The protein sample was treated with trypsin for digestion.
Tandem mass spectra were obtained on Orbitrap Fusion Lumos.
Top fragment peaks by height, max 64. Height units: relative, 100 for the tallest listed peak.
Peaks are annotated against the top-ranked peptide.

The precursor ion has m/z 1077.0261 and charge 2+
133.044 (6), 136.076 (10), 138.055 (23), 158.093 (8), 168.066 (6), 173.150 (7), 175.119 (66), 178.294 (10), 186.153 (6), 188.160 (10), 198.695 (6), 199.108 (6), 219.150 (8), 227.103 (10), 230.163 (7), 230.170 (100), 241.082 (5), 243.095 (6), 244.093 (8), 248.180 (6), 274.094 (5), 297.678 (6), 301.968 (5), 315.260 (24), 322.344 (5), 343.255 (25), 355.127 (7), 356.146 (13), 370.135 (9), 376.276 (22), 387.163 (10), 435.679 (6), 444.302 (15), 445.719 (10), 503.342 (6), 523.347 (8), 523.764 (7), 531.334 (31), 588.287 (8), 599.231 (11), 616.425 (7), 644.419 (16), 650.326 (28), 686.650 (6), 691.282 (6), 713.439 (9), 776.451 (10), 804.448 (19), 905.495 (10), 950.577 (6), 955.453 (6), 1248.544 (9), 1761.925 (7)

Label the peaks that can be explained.
- 175.119: y1
- 650.326: y5
- 1248.544: y10
- 343.255: b1
- 444.302: b2
- 531.334: b3
- 644.419: b4
- 804.448: b5
- 905.495: b6
- 158.093: y1-NH3
- 387.163: y3-NH3
- 315.260: a1
- 503.342: a3
- 616.425: a4
- 776.451: a5
- 356.146: int(PEE)
- 599.231: int(PEEQD)
- 133.044: imm C(cam)
- 230.170: whole tag

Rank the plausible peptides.
(+229.16)-LTSIC(+57.02)TPEEQDFVNDR
Conf.: confident

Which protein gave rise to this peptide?
Brevican core protein (Bcan, Q61361), residues 699 to 714.

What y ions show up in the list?
y1, y5 and y10.

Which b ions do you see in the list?
b1, b2, b3, b4, b5 and b6.